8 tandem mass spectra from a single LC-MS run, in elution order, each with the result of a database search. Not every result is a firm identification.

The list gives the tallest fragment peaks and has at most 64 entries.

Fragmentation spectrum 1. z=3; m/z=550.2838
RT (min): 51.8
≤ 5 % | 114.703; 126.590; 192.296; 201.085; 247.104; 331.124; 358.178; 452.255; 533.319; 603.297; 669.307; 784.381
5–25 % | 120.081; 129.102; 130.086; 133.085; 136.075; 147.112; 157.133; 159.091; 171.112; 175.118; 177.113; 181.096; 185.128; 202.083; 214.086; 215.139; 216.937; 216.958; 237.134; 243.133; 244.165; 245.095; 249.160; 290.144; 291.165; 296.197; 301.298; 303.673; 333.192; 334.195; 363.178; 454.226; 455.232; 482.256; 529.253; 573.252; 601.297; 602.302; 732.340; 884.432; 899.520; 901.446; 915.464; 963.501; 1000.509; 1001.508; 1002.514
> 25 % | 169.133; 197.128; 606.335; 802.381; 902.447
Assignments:
y1 +K: 147.11
y2 +P: 244.17
y4 +AH: 452.26
y6 +PG: 606.34
y6++: 303.67
y9 +PM(ox)I: 963.50
y9++: 482.26
b2 +LE: 243.13
b5 +NSE: 573.25
y1-H2O: 129.10
y1-NH3: 130.09
b6-NH3: 669.31
a2: 215.14
Best match: LENSEIPM(ox)IPGAHPK - good
Error: +0.3 ppm
Share of listed intensity explained: 19%
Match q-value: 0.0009
From protein: Proline-rich transmembrane protein 3 (PRRT3, Q5FWE3)
Precursor neutral mass: 1647.830 Da
Cleavage: one end was not made by the enzyme
Residues whose order the peaks leave open: L1-E2, N3-E5, P7-I9, P10-G11, A12-H13

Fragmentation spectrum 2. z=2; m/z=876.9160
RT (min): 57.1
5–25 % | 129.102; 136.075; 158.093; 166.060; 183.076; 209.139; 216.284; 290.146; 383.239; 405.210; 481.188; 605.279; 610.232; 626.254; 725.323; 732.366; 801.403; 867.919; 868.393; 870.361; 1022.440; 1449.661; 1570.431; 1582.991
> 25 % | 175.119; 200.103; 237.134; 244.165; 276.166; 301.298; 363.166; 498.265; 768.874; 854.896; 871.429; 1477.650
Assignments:
y1 +R: 175.12
y2 +T: 276.17
y3 +E: 405.21
y5 +AE: 605.28
y7 +PV: 801.40
b4: 481.19
b5 +E: 610.23
b13: 1477.65
y1-NH3: 158.09
a13: 1449.66
precursor-H2O++: 867.92
precursor-NH3++: 868.39
Best match: SELEEQLTPVAEETR and a sodium ion in place of a proton (+21.982 Da), position not fixed by the fragments - good
From protein: Apolipoprotein E (APOE, P02649)
Precursor neutral mass: 1751.817 Da

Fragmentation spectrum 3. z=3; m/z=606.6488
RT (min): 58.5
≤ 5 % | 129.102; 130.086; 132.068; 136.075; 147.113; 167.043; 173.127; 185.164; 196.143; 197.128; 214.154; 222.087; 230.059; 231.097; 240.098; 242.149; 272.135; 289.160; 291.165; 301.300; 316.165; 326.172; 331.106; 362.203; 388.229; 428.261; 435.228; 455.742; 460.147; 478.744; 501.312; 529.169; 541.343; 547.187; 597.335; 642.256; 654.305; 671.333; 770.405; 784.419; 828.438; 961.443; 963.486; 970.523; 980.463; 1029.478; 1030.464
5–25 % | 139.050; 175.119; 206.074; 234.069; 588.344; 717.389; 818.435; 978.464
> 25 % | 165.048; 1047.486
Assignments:
y1 +K: 147.11
y8: 963.49
b5: 671.33
b6 +L: 784.42
y1-H2O: 129.10
y1-NH3: 130.09
y9-CH4SO: 970.52
b5-NH3: 654.31
Best match: K(cam)ELENLAAM(ox)DLELQK - speculative; alternatively KE(cam)LENLAAM(ox)DLELQK - speculative; alternatively KELE(cam)NLAAM(ox)DLELQK - speculative
The site of the modification is ambiguous.
Precursor neutral mass: 1816.925 Da

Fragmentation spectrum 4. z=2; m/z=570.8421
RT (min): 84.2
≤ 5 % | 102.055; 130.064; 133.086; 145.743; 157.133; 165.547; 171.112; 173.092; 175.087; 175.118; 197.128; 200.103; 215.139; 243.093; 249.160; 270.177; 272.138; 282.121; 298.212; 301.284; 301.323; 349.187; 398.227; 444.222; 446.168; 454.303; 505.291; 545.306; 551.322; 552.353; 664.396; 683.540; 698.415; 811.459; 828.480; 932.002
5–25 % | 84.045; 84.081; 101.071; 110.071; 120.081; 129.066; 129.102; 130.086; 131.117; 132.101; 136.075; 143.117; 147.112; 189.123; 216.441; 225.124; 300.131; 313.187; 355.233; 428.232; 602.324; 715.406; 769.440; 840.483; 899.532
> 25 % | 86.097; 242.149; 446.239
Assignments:
y1 +K: 147.11
y2 +W(ox): 349.19
y3 +P: 446.24
y4 +V: 545.31
y5 +G: 602.32
y6 +L: 715.41
y8 +AI: 899.53
b2 +LQ: 242.15
b3 +A: 313.19
y1-H2O: 129.10
y1-NH3: 130.09
b2-NH3: 225.12
int(LG-CO): 143.12
int(LG): 171.11
int(VP): 197.13
int(QA): 200.10
int(PW(ox)-CO): 272.14
int(AIL): 298.21
int(PW(ox)): 300.13
int(AILG): 355.23
immonium Q-NH3: 84.05
immonium K-NH3: 84.08
immonium L/I: 86.10
immonium Q: 101.07
Best match: LQAILGVPW(ox)K - fair
Precursor neutral mass: 1139.670 Da

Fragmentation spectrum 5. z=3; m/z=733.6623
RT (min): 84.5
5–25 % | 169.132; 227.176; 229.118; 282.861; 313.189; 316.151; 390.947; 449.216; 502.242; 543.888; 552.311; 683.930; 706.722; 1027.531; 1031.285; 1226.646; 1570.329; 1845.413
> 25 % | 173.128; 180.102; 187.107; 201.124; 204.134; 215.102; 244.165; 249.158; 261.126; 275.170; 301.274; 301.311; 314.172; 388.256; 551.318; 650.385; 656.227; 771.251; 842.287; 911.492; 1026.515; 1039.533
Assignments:
y2 +GK: 204.13
y3 +A: 275.17
y4 +I: 388.26
y5 +Y: 551.32
y6 +V: 650.39
y9 +GGF: 911.49
y10 +D: 1026.52
y12 +SL: 1226.65
b2 +IM(ox): 261.13
b6: 656.23
b7 +D: 771.25
b8 +A: 842.29
y2-NH3: 187.11
int(SL-CO): 173.13
int(SL): 201.12
int(LD): 229.12
int(SLD): 316.15
Best match: IM(ox)NGEADAMSLDGGFVYIAGK and an aluminium ion in place of three protons (+23.958 Da), position not fixed by the fragments - good
From protein: Serotransferrin (TF, P02787)
Precursor neutral mass: 2197.965 Da

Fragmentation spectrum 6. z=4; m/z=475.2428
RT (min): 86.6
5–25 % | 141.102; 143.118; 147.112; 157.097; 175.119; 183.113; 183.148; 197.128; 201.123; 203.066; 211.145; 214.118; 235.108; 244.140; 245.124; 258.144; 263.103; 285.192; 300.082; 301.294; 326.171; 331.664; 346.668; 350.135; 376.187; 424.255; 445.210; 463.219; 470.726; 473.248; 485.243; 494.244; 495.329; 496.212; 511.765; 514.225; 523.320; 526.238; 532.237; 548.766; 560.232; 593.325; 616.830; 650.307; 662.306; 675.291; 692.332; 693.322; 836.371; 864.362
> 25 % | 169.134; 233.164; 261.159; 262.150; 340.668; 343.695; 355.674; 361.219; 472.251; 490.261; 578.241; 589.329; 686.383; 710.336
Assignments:
y1 +R: 175.12
y2 +S: 262.15
y3 +V: 361.22
y4 +E(al): 514.23
y6 +PV: 710.34
y6++: 355.67
b2 +LF: 261.16
b3 +D: 376.19
b4 +S: 463.22
b5 +D: 578.24
b6 +P: 675.29
y2-H2O: 244.14
y2-NH3: 245.12
y4-H2O: 496.21
y6-H2O: 692.33
y6-NH3: 693.32
y6-H2O++: 346.67
b4-H2O: 445.21
b5-H2O: 560.23
a2: 233.16
int(DPI): 326.17
int(FDS): 350.14
Best match: LFDSDPITVTVPVEVSR + an aluminium ion in place of three protons (+23.958 Da) (site open) - good
From protein: Clusterin (CLU, P10909)
Precursor neutral mass: 1896.942 Da

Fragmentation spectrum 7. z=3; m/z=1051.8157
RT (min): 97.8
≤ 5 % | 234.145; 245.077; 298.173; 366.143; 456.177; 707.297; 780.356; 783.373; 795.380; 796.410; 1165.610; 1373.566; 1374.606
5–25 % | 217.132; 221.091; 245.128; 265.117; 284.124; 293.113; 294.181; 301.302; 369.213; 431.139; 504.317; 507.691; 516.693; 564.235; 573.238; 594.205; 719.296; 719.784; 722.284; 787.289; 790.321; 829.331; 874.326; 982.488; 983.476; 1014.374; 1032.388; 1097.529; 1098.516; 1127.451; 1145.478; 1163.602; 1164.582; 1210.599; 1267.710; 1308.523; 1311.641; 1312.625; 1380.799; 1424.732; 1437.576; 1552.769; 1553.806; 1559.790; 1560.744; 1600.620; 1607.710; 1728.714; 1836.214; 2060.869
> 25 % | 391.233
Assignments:
y2 +FK: 294.18
y3 +P: 391.23
y4 +I: 504.32
y6 +EY: 796.41
y8 +GE: 982.49
y9 +D: 1097.53
y10 +I: 1210.60
y11 +T: 1311.64
y12 +L: 1424.73
y14 +GA: 1552.77
b7: 787.29
b8 +S: 874.33
b10 +GT: 1032.39
b10++: 516.69
b11 +I: 1145.48
b11++: 573.24
b12 +Y: 1308.52
b13 +E: 1437.58
b13++: 719.30
b14 +Y: 1600.62
b15++ +G: 829.33
b16 +A: 1728.71
b10-H2O: 1014.37
b10-H2O++: 507.69
b11-H2O: 1127.45
b11-H2O++: 564.24
int(PF-CO): 217.13
int(YG): 221.09
int(PF): 245.13
int(YE-CO): 265.12
int(YE): 293.11
int(DGEE): 431.14
int(YEY): 456.18
Best match: M(ox)DC(cam)HGGISGTIYEYGALTIDGEEYIPFK with an M+1 precursor - firm
Share of listed intensity explained: 63%
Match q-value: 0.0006
From protein: Glutathione peroxidase 3 (GPX3, P22352)
Precursor neutral mass: 3152.425 Da (M+1 peak)
Residues whose order the peaks leave open: M1-I7, G9-T10, G21-E22, E23-Y24, F27-K28

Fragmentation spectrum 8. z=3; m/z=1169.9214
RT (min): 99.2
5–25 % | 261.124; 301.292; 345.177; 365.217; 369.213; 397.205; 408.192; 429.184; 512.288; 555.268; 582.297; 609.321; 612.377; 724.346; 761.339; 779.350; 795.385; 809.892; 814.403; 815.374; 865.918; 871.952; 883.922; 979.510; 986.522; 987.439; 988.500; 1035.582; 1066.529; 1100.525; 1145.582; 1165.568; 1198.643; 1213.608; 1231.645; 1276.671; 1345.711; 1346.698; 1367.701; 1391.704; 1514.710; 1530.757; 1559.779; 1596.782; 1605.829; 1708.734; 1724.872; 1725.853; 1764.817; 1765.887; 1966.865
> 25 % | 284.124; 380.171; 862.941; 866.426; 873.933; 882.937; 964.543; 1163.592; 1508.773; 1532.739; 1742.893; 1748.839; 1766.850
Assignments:
y9: 1066.53
y10++ +P: 582.30
y11 +I: 1276.67
y30++: 1724.87
b13: 1391.70
y10-H2O: 1145.58
b7-H2O: 724.35
precursor-NH3+++: 1163.59
Best match: GYHSSLPNPRPGKC(cam)LPDQQPIPTETFQVADR with an M+2 precursor - tentative
Precursor neutral mass: 3506.742 Da (M+2 peak)

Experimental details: The sample under study is from Homo sapiens. The proteins were cleaved with trypsin. Ion dissociation was performed by HCD.